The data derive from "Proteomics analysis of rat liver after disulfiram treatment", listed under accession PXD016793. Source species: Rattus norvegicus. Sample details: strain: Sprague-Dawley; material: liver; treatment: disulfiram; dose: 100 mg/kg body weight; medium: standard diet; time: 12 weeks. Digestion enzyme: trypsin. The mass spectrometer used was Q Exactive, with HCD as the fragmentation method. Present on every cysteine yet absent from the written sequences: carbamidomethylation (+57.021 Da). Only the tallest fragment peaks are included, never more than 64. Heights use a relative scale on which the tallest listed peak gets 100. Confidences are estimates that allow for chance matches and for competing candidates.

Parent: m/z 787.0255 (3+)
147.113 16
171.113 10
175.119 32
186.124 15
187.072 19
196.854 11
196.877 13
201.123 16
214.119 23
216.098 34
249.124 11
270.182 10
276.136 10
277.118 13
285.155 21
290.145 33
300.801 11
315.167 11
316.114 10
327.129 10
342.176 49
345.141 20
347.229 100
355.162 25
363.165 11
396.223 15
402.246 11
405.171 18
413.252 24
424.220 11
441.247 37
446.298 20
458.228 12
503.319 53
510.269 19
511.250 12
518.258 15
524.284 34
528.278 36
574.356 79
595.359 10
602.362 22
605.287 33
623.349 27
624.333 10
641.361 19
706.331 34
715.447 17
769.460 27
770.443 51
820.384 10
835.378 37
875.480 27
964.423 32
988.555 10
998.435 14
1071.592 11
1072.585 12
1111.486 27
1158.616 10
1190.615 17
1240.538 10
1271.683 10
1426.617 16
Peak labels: 175.12 is y1, 290.15 is y2, 405.17 is y3, 518.26 is y4, 605.29 is y5, 706.33 is y6, 835.38 is y7, 964.42 is y8, 1111.49 is y9, 1240.54 is y10, 1426.62 is y12, 216.10 is b2, 345.14 is b3, 458.23 is b4, 820.38 is b7, 327.13 is b3-H2O, 316.11 is internal-GEE, 363.17 is internal-SFQ
Peptide call: NTEISFQLGEEFEETSIDDR, 0.99
PTMs: none
Molecular formula: C100H151N25O41
Monoisotopic mass: 2358.0499 Da
Intensity explained: 28%
Bonds covered: 15 of 19
Protein match: Fatty acid-binding protein, brain (Fabp7, P55051)
Position in protein: 60-79
Neutral mass: 2358.055 Da
Residues whose order the peaks leave open: N1-T2, S5-Q7, G9-E10